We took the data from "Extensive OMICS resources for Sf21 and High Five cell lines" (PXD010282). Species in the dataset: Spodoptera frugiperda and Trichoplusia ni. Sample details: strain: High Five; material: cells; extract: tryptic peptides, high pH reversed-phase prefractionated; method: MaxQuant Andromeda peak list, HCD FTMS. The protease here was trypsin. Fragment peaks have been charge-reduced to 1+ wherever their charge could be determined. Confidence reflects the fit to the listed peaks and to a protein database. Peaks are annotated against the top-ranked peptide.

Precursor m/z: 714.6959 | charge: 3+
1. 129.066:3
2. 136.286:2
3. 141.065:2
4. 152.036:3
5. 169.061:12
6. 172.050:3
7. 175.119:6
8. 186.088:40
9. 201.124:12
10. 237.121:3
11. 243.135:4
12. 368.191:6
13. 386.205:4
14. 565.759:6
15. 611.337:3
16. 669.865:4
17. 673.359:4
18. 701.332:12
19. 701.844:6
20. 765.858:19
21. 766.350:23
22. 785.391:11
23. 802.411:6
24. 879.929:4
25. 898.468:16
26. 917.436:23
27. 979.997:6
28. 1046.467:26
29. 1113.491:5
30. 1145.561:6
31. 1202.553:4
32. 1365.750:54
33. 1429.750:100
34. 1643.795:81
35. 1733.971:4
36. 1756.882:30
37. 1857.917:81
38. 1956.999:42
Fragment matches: b2-NH3 at 169.06 | y1 at 175.12 | b2 at 186.09 | internal VT at 201.12 | internal IE at 243.14 | b4-H2O at 368.19 | b4 at 386.21 | y9++ at 565.76 | y12++ at 701.33 | y13++ at 765.86 | y9-NH3 at 1113.49 | y14 at 1643.80 | y15 at 1756.88 | y16 at 1857.92 | y17 at 1957.00
Top candidate: GQVTIIEVTAPEADEEERR
Est. probability: 90%
Could also be: none found
PTMs: none
Monoisotopic mass: 2141.0600 Da
Mass error: +2.7 ppm
Bonds covered: 8 of 18
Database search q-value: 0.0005
Protein's organism: Trichoplusia ni
Measured neutral mass: 2141.066 Da
Stretches of unproven order: G1-Q2, V8-A10, P11-R18